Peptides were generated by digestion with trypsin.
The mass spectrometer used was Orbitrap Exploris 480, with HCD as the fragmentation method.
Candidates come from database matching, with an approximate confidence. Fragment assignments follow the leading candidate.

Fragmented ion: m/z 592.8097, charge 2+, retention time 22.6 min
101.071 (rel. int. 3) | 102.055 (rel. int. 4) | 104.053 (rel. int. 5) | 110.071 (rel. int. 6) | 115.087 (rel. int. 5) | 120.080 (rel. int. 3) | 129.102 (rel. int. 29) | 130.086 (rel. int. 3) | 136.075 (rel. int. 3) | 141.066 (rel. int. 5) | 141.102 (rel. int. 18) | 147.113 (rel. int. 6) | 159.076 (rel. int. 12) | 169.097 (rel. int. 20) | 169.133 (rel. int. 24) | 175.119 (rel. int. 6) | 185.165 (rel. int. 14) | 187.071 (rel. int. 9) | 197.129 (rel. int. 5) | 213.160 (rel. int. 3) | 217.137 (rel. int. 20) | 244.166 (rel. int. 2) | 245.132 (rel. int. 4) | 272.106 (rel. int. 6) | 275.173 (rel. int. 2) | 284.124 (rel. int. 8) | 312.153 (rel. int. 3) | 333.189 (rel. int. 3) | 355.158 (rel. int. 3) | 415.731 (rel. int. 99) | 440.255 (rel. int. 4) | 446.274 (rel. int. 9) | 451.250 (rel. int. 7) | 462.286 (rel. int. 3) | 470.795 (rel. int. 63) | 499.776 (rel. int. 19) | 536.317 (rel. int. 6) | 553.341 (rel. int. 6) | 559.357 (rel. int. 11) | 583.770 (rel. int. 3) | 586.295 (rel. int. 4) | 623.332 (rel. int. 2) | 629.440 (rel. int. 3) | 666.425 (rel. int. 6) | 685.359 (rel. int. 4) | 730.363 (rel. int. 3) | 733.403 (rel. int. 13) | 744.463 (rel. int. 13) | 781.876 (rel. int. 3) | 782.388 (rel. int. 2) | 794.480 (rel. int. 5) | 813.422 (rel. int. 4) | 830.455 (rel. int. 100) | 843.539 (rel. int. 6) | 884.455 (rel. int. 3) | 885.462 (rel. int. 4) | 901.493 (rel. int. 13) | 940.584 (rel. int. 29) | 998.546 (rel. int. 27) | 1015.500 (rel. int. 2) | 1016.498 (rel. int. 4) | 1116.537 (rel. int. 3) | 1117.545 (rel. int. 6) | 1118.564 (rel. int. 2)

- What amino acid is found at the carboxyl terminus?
  Arginine (R).

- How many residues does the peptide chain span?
  A total of 11 residues.

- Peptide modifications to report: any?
  Yes, the following: propionamide on C6.

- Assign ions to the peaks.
  102.055 -> imm. E, 141.102 -> PA-28 internal, 159.076 -> a2, 169.097 -> PA internal, 175.119 -> y1, 187.071 -> b2, 272.106 -> PC(pam) internal, 284.124 -> b3, 333.189 -> y3, 355.158 -> b4, 415.731 -> y7^2, 446.274 -> y4, 451.250 -> y8^2, 499.776 -> y9^2, 559.357 -> y5, 733.403 -> y6, 813.422 -> y7-17, 830.455 -> y7, 901.493 -> y8, 998.546 -> y9

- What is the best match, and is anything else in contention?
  {"GEPAPC(pam)ILTGR": "very likely, 90%"}